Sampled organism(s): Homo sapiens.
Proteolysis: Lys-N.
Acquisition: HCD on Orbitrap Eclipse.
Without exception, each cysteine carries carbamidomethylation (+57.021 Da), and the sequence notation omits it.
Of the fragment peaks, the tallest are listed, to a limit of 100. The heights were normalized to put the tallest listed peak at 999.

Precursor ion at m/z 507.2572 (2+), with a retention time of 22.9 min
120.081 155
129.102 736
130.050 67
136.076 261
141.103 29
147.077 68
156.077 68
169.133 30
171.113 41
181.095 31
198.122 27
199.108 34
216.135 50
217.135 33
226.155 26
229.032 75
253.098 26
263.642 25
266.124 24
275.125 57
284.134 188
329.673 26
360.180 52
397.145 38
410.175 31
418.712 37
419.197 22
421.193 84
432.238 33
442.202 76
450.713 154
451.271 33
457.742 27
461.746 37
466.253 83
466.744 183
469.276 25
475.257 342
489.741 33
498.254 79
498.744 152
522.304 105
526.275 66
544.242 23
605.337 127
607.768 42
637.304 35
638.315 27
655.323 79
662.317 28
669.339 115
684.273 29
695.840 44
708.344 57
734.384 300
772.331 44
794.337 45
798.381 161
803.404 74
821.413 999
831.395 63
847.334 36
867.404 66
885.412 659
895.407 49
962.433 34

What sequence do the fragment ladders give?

Precursor m/z = 507.2572, charge = 2+, neutral mass = 1012.500 Da.

Beginning at water plus a proton (19.018), read the y ions from the C-terminus:
y? 451.271: +432.253 = an unassigned stretch
y? 522.304: +71.033 = A
y? 669.339: +147.035 = M(+15.99)
y? 798.381: +129.042 = E
y? 885.412: +87.031 = S
Delta mass, final y ion to intact peptide (MH+): 128.10 = K

Combined: KSEM(ox)A<432.253>. These steps give only the mass of each gap.

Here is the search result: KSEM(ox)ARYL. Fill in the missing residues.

The gap of 432.253 is RYL, calculated 432.249.
Peptide mass: 1012.501 Da (calculated).

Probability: 99%
Peaks accounted for:
* 136.076 = imm Y
* 198.122 = b2-H2O
* 199.108 = b2-NH3
* 216.135 = b2
* 360.180 = b6²⁺
* 451.271 = y3
* 475.257 = prec-CH4SO²⁺
* 498.254 = prec-H2O²⁺
* 498.744 = prec-NH3²⁺
* 522.304 = y4
* 605.337 = y5-CH4SO
* 669.339 = y5
* 734.384 = y6-CH4SO
* 798.381 = y6
* 821.413 = y7-CH4SO
* 867.404 = y7-H2O
* 885.412 = y7